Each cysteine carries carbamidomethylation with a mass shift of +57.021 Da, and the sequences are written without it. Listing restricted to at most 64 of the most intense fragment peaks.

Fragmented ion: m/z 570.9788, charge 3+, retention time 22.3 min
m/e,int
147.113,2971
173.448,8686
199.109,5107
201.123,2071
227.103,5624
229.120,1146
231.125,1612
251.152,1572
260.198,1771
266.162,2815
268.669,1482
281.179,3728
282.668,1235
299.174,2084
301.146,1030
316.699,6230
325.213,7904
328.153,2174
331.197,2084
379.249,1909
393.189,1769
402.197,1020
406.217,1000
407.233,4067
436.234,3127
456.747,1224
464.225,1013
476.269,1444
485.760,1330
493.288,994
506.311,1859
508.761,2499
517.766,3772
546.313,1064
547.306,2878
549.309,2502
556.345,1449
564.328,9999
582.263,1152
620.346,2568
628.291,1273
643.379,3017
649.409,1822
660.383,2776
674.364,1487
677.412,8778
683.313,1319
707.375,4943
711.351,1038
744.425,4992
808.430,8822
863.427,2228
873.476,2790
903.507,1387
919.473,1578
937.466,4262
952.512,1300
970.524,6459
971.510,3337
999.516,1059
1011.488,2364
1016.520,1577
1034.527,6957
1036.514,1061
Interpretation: KHLNALPETSNVM[Oxidation]LK (99%)
Mods: oxidation on M13
Formula: C74H127N21O23S
Precursor mass error: +0.7 ppm
Taxon: Fusobacterium nucleatum
Residues whose order the peaks leave open: K1-H2, N11-V12
Peak annotations: 147.113 = y1 | 260.198 = y2 | 407.233 = y3 | 620.346 = y5 | 707.375 = y6 | 808.430 = y7 | 937.466 = y8 | 1034.527 = y9 | 517.766 = y9 2+ | 266.162 = b2 | 379.249 = b3 | 493.288 = b4 | 564.328 = b5 | 282.668 = b5 2+ | 677.412 = b6 | 903.507 = b8 | 556.345 = y5-CH4SO | 643.379 = y6-CH4SO | 744.425 = y7-CH4SO | 873.476 = y8-CH4SO | 919.473 = y8-H2O | 970.524 = y9-CH4SO | 1016.520 = y9-H2O | 508.761 = y9-H2O 2+ | 476.269 = b4-NH3 | 546.313 = b5-H2O | 547.306 = b5-NH3 | 660.383 = b6-NH3 | 199.109 = int PE-CO | 227.103 = int PE | 251.152 = int HL | 299.174 = int LNA | 328.153 = int PET | 402.197 = int TSNV | 436.234 = int HLNA

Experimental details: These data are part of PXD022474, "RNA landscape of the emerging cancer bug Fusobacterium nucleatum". The sample was sourced from Fusobacterium nucleatum subsp. nucleatum ATCC 23726. The enzyme used for digestion was trypsin. Mass spectrometer: Orbitrap Fusion. Fragmentation method: HCD.